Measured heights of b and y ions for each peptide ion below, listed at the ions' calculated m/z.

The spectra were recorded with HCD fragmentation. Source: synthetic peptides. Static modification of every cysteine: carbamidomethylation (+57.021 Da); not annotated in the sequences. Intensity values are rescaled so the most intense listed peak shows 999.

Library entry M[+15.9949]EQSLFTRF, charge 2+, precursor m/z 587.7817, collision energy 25
166.086	40	y1
277.085	470	b2
322.187	160	y2
405.144	430	b3
423.235	380	y3
449.743	50	y7++
492.176	150	b4
505.242	340	b8++
570.303	859	y4
605.260	90	b5
683.388	350	y5
752.328	30	b6
770.420	999	y6
853.376	40	b7
898.478	919	y7
1009.477	50	b8
1027.521	150	y8

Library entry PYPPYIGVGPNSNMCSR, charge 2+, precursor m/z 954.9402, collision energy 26
261.123	30	b2
358.176	20	b3
776.356	20	y14++
824.882	999	y15++
906.414	20	y16++
965.393	20	y8
1022.414	40	y9
1178.504	40	y11
1291.588	10	y12
1551.704	20	y14

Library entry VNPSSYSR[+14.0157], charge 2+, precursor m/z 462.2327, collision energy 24
214.119	290	b2
276.167	10	y2
355.677	999	y6++
412.698	80	y7++
439.230	40	y3
526.262	80	y4
613.294	70	y5
710.347	769	y6
824.390	20	y7

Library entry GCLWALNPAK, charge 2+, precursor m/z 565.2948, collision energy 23
147.113	50	y1
218.059	559	b2
315.203	200	y3
331.143	350	b3
400.227	10	y7++
429.246	210	y4
456.769	170	y8++
517.223	130	b4
542.330	250	y5
588.260	130	b5
613.367	539	y6
701.344	90	b6
799.446	999	y7
815.387	50	b7
912.530	509	y8
983.477	30	b9

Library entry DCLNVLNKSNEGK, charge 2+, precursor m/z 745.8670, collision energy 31
147.113	258	y1
204.134	301	y2
276.065	999	b2
333.177	86	y3
389.149	172	b3
447.220	129	y4
503.192	354	b4
534.252	279	y5
551.796	64	y10++
602.260	408	b5
608.338	258	y11++
662.347	161	y6
688.354	451	y12++
776.390	516	y7
889.474	838	y8
988.542	354	y9
1102.585	516	y10
1215.669	215	y11

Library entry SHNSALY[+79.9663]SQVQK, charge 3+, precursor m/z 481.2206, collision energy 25
147.113	250	y1
225.098	120	b2
249.109	90	b5++
275.171	170	y2
295.169	100	y5++
305.651	20	b6++
339.141	50	b3
374.240	270	y3
416.684	40	y6++
426.173	230	b4
427.166	180	b7++
470.682	70	b8++
473.226	460	y7++
497.210	989	b5
502.298	150	y4
534.711	40	b9++
584.245	50	b10++
589.330	799	y5
610.294	669	b6
648.274	20	b11++
832.360	999	y6
853.324	210	b7
940.356	30	b8
945.444	170	y7
1068.415	90	b9
1167.483	40	b10

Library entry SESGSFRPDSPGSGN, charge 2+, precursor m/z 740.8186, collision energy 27
133.061	240	y1
190.082	240	y2
217.082	509	b2
277.114	160	y3
304.114	110	b3
334.136	30	y4
361.135	30	b4
431.188	999	y5
448.167	40	b5
518.221	180	y6
525.728	20	b10++
574.254	30	b11++
589.265	20	y12++
595.236	20	b6
602.765	60	b12++
632.781	150	y13++
646.281	170	b13++
674.792	140	b14++
730.300	270	y8
751.337	410	b7
886.401	150	y9
963.417	220	b9
1033.470	150	y10
1050.449	609	b10
1120.502	70	y11
1177.523	110	y12
1204.523	130	b12
1264.555	260	y13
1291.555	150	b13
1348.576	90	b14

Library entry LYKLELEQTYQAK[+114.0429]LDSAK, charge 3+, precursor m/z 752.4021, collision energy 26
147.113	190	y1
218.150	70	y2
277.155	170	b2
305.182	290	y3
405.250	100	b3
420.209	230	y4
423.738	150	y7++
487.767	120	y8++
509.284	60	b8++
518.334	250	b4
533.293	370	y5
559.808	230	b9++
569.299	220	y9++
619.822	70	y10++
641.340	60	b10++
647.376	210	b5
683.852	100	y11++
705.369	130	b11++
748.373	160	y12++
760.460	180	b6
775.431	440	y6
804.915	120	y13++
846.468	999	y7
861.957	90	b13++
869.436	310	y14++
889.503	270	b7
925.978	430	y15++
974.527	809	y8
976.012	90	b15++
990.026	639	y16++
1017.562	190	b8
1055.047	70	b17++
1071.557	150	y17++
1137.590	440	y9
1238.638	260	y10
1281.672	110	b10
1366.696	80	y11